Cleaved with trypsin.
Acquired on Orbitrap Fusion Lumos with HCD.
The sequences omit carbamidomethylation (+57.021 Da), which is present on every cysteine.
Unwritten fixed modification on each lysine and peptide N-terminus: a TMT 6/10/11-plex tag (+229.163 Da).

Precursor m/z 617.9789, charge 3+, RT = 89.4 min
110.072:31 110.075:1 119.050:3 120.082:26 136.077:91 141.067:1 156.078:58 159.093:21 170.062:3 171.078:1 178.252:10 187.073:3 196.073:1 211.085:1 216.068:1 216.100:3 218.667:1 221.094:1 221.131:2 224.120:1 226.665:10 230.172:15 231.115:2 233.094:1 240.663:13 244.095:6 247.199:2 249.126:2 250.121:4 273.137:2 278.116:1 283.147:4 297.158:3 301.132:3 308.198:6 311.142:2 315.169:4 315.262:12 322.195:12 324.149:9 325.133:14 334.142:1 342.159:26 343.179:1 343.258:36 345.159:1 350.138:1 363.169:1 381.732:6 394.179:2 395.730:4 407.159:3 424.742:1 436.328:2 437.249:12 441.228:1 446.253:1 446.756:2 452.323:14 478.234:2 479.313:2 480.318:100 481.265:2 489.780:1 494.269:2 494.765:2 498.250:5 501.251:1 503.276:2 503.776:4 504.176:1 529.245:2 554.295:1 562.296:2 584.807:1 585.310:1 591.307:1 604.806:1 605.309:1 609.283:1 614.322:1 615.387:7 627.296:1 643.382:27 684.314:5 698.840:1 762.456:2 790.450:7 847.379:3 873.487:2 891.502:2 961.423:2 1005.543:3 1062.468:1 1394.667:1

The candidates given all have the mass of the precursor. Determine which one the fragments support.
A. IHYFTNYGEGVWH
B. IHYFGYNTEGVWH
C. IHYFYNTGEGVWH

(A)

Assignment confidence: 99%
Matched peaks: 110.072 -> immonium H, 120.082 -> immonium F, 136.077 -> immonium Y, 156.078 -> y(1), 159.093 -> immonium W, 187.073 -> int. GE, 216.100 -> int. TN, 221.094 -> int. YG, 221.131 -> int. FT-CO, 230.172 -> cleaved tag, 231.115 -> int. FT-H2O, 240.663 -> b(2)++, 244.095 -> int. GEG, 249.126 -> int. FT, 250.121 -> int. NY-CO, 273.137 -> int. HY-CO, 278.116 -> int. NY, 283.147 -> int. YF-CO, 301.132 -> int. HY, 311.142 -> int. YF, 315.262 -> a(1), 322.195 -> b(3)++, 324.149 -> y(2)-H2O, 342.159 -> y(2), 343.179 -> int. GVW, 343.258 -> b(1), 345.159 -> int. FTN-H2O, 350.138 -> int. YGE, 363.169 -> int. FTN, 395.730 -> b(4)++, 407.159 -> int. YGEG, 437.249 -> b(5)-H2O++, 441.228 -> y(3), 446.253 -> b(5)++, 452.323 -> a(2), 480.318 -> b(2), 494.269 -> b(6)-H2O++, 494.765 -> b(6)-NH3++, 498.250 -> y(4), 503.276 -> b(6)++, 584.807 -> b(7)++, 585.310 -> b(7)++ 13C, 604.806 -> b(8)-NH3++, 605.309 -> b(8)-NH3++ 13C, 609.283 -> y(5)-H2O, 615.387 -> a(3), 627.296 -> y(5), 643.382 -> b(3), 684.314 -> y(6), 762.456 -> a(4), 790.450 -> b(4), 847.379 -> y(7), 873.487 -> b(5)-H2O, 891.502 -> b(5), 961.423 -> y(8), 1005.543 -> b(6), 1062.468 -> y(9), 1394.667 -> b(10)-NH3